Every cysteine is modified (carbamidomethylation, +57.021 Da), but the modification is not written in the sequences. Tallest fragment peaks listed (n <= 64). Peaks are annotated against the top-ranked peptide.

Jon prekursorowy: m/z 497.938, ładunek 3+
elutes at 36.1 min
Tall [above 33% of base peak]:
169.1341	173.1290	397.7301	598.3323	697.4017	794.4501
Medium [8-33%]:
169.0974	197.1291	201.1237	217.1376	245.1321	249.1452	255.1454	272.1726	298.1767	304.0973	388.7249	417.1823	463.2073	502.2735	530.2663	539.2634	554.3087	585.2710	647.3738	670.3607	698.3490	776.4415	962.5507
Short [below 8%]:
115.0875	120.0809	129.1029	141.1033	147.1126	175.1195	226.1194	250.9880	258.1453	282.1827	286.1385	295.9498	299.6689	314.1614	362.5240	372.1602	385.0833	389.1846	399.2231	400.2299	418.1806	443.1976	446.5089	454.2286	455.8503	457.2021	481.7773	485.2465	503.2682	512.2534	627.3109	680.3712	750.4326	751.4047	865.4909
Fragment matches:
175.1195: y1 +R
272.1726: y2 +P
400.2299: y3 +Q
249.1452: y4 2+ +P
598.3323: y5 +T
299.6689: y5 2+
697.4017: y6 +V
794.4501: y7 +P
397.7301: y7 2+
865.4909: y8 +A
962.5507: y9 +P
481.7773: y9 2+
245.1321: b2 +LM
417.1823: b4 +GD
530.2663: b5 +L
627.3109: b6 +P
698.3490: b7 +A
255.1454: y2-NH3
680.3712: y6-NH3
776.4415: y7-H2O
388.7249: y7-H2O 2+
512.2534: b5-H2O
217.1376: a2
389.1846: a4
502.2735: a5
670.3607: a7
141.1033: PA-CO internal
169.0974: PA internal
169.1341: PV-CO internal
173.1290: VT-CO internal
197.1291: PV internal
201.1237: VT internal
226.1194: PQ internal
282.1827: LPA internal
286.1385: GDL internal
298.1767: PVT internal
304.0973: MGD internal
Proposed sequence: LMGDLPAPVTPQPR, very strong
Elemental formula: C66H110N18O19S
Monoisotopic mass: 1490.7915 Da
Share of listed intensity explained: 84%
Bonds covered: 11 of 13
Organism: Homo sapiens

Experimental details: The sample derives from Homo sapiens. Fragmentation used: HCD.